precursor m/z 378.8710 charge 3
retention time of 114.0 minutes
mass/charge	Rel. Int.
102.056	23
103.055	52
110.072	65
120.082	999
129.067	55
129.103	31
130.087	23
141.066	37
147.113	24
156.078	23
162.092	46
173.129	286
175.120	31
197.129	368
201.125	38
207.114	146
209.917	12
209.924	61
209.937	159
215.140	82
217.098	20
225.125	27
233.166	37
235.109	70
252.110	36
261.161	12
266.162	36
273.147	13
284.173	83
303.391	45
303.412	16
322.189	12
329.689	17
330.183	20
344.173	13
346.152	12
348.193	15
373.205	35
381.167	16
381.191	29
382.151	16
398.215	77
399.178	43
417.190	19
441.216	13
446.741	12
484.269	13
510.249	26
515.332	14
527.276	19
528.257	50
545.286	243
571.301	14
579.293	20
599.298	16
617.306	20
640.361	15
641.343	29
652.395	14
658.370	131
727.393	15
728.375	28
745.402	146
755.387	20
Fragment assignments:
| m/z | ion |
|---|---|
| 147.113 | y1 |
| 284.173 | y2 |
| 398.215 | y3 |
| 545.286 | y4 |
| 273.147 | y4²⁺ |
| 658.370 | y5 |
| 329.689 | y5²⁺ |
| 745.402 | y6 |
| 373.205 | y6²⁺ |
| 446.741 | y7²⁺ |
| 129.103 | y1-H2O |
| 130.087 | y1-NH3 |
| 266.162 | y2-H2O |
| 381.191 | y3-NH3 |
| 527.276 | y4-H2O |
| 528.257 | y4-NH3 |
| 641.343 | y5-NH3 |
| 727.393 | y6-H2O |
| 728.375 | y6-NH3 |
| 225.125 | b2-H2O |
| 102.056 | a1 |
| 215.140 | a2 |
| 173.129 | SL-CO internal |
| 201.125 | SL internal |
| 207.114 | FS-CO internal |
| 217.098 | FS-H2O internal |
| 233.166 | LF-CO internal |
| 235.109 | FS internal |
| 252.110 | NH internal |
| 261.161 | LF internal |
| 330.183 | LFS-H2O internal |
| 348.193 | LFS internal |
| 399.178 | FNH internal |
| 110.072 | imm(H) |
| 120.082 | imm(F) |
Best hit: ELFSLFNHK
Estimated confidence: 0.99
Formula: C54H79N13O14
Calculated mass: 1133.5869 Da
Precursor mass error: +3.7 ppm
Matched intensity: 72%
Backbone bonds with an ion: 7 of 8
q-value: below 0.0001
From protein: Probable pseudouridine-5'-phosphatase (Gs1l, Q94529)
Location: 130-138
Protein's organism: Drosophila melanogaster
Observed mass: 1133.591 Da
Order not shown by the fragments: E1-L2

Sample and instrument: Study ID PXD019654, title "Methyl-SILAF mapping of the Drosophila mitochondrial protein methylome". Sample source (organism): Drosophila melanogaster. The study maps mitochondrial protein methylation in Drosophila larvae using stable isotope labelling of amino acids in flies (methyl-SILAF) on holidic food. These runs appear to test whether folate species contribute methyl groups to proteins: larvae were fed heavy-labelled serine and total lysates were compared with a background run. Digestion protease: trypsin. Fragmentation was carried out by HCD.